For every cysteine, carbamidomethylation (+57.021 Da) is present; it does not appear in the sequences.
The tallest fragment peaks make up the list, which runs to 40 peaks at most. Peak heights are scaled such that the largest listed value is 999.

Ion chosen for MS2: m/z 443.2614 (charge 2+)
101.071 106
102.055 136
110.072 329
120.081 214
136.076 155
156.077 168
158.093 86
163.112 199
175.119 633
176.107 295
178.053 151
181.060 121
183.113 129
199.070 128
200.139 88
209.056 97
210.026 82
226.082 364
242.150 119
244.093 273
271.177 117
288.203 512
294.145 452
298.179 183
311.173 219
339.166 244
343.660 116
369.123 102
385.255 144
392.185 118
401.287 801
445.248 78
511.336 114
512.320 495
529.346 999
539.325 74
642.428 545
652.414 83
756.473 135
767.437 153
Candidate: ENIQILR [outside chance, 35%]; alternatively ENLQIIR [outside chance, 30%]; alternatively ENLQILR [outside chance, 30%]
Fragment assignments (best match):
101.071 → imm(Q)
102.055 → a(1)
158.093 → y(1)-NH3
175.119 → y(1)
226.082 → b(2)-H2O
242.150 → IQ internal
244.093 → b(2)
271.177 → y(2)-NH3
288.203 → y(2)
339.166 → b(3)-H2O
401.287 → y(3)
511.336 → y(4)-H2O
512.320 → y(4)-NH3
529.346 → y(4)
642.428 → y(5)
756.473 → y(6)

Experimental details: The digesting enzyme was trypsin. Fragmentation by HCD; spectra measured on Q Exactive.